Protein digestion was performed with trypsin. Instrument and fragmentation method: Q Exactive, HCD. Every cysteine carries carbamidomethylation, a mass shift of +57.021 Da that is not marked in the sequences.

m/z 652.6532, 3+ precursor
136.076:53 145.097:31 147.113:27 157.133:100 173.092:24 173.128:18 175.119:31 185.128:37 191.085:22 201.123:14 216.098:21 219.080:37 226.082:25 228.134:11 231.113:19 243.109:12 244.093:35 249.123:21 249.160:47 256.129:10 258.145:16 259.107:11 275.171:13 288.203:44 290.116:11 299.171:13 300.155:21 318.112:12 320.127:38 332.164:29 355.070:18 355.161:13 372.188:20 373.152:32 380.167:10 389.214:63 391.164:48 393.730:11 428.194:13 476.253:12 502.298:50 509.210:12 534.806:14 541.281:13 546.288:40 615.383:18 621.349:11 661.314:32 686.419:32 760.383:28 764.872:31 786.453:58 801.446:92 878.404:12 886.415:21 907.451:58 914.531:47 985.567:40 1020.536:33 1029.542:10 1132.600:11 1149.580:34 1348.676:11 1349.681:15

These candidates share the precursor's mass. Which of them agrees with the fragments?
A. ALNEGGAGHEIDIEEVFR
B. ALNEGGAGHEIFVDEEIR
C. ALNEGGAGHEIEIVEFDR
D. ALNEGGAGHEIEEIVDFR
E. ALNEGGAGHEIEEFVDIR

B, i.e. ALNEGGAGHEIFVDEEIR.

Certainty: secure, 99%
Interpreted peaks: a2 157.13; y1 175.12; b2 185.13; internal EGG-H2O 226.08; internal GGAG 243.11; internal EGG 244.09; y2 288.20; b3 299.17; y4 546.29; y5 661.31; y6 760.38; y14²⁺ 764.87; y16²⁺ 886.42; y7 907.45; y8 1020.54; y9 1149.58